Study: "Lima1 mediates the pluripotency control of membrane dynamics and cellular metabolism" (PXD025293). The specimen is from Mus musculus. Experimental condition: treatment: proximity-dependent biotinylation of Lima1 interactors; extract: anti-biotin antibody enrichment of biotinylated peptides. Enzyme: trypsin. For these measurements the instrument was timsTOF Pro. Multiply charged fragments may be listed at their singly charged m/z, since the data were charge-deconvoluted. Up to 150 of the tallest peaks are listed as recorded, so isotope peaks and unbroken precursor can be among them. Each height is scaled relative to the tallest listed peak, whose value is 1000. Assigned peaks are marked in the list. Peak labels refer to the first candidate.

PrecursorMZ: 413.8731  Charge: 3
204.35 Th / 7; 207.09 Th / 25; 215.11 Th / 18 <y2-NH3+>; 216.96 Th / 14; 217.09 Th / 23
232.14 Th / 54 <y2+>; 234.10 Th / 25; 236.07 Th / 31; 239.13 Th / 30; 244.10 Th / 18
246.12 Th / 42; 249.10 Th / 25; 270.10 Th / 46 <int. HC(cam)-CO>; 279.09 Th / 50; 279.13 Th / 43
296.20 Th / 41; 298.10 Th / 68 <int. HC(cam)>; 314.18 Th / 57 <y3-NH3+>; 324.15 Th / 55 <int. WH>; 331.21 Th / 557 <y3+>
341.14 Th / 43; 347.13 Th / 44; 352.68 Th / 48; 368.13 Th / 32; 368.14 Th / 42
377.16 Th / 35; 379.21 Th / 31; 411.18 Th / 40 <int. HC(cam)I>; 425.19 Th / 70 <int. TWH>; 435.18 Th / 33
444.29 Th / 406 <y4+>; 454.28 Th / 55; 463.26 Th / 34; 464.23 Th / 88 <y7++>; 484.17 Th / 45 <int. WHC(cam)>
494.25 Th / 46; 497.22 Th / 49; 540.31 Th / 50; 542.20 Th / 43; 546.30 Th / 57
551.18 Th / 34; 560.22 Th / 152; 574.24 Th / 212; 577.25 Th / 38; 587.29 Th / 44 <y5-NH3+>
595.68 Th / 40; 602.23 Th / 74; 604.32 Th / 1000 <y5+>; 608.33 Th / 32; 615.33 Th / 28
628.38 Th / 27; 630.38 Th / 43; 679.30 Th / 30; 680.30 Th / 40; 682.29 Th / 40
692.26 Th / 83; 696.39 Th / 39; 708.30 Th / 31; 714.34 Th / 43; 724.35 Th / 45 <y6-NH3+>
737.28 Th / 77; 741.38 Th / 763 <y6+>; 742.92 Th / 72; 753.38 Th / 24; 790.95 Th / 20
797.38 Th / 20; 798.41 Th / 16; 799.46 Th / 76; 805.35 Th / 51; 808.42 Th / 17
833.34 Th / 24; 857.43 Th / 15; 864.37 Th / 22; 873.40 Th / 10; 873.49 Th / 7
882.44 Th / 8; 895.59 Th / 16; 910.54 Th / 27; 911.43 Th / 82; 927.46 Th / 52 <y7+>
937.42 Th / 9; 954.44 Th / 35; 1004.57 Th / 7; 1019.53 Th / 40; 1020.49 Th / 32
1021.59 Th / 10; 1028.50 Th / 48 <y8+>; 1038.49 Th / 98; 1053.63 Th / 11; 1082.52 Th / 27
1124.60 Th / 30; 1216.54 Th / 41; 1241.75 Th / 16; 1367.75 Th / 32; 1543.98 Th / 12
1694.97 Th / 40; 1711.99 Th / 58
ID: NPTWHC(cam)IVGR
Confidence in the match: near certain, 99%
Precursor mass error: -0.3 ppm | Share of listed intensity explained: 53% | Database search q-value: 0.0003 | Order not fixed by the main ion series: N1-P2, G9-R10